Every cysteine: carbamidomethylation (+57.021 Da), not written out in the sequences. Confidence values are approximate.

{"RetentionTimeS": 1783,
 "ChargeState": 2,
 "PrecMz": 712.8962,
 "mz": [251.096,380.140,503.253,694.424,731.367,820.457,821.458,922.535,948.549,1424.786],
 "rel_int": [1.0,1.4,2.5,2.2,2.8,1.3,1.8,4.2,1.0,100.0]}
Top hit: LIVRPDIDAAEGR
Probability: 60%
Also possible: another sequence or form (prob. 40%)
Observed mass: 1423.778 Da
Explained peaks: p 1424.786, b8 922.535, y7 731.367, y5 503.253, b6 694.424

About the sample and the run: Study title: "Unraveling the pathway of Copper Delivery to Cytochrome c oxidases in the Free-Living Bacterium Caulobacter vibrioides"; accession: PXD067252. The sample was obtained from Caulobacter vibrioides NA1000. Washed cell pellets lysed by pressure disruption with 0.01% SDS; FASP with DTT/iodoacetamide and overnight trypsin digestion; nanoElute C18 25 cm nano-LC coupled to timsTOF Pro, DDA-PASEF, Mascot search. Sample conditions: strain: NA1000; material: whole cells. Protease used: trypsin. The peptides were measured on timsTOF Pro.